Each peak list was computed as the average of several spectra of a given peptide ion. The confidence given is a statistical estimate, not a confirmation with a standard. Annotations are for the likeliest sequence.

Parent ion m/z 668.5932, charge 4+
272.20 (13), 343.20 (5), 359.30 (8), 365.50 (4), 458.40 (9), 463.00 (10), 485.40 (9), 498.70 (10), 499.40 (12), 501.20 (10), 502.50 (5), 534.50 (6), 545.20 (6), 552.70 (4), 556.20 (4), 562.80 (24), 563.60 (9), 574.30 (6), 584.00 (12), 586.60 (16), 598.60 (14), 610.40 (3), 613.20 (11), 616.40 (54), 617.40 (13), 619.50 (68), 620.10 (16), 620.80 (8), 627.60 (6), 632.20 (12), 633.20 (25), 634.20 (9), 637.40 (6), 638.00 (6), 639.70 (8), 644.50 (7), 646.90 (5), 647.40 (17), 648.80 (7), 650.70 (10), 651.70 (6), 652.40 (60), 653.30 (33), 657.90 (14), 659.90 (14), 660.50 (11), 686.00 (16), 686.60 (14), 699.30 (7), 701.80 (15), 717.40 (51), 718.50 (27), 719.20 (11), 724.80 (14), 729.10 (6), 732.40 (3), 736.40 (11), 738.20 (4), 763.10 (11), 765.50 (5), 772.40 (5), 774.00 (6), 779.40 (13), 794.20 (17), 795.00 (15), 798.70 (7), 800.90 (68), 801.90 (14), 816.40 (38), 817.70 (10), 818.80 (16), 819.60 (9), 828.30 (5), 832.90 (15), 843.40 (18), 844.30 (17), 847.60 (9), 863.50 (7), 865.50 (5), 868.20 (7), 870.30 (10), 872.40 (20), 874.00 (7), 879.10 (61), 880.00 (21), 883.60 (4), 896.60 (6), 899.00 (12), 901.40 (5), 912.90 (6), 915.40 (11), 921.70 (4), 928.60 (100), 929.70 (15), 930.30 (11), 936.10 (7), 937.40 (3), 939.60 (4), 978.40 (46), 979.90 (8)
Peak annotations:
* 272.20 = y(2)
* 501.20 = y(4)
* 616.40 = y(5)
* 717.40 = y(6)
* 816.40 = y(7)
* 915.40 = y(8)
* 463.00 = b(9)++
* 736.40 = b(14)++
* 794.20 = b(15)++
* 879.10 = b(17)++
* 928.60 = b(18)++
* 619.50 = b(18)+++
* 978.40 = b(19)++
* 652.40 = b(19)+++
* 800.90 = b(23)+++
* 617.40 = y(5) M+1
* 718.50 = y(6) M+1
Peptide call: GKRPLMGAIAEEFADVAVVTDDNPR, very strong, 99%
Modified residues: none
Share of listed intensity explained: 44%
Backbone bonds with an ion: 9 of 24
Taxon: Escherichia coli

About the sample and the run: In terms of species, the sample is from Escherichia coli. Fragmentation by CID. Low-resolution MS/MS; allow 0.5 m/z on fragment masses.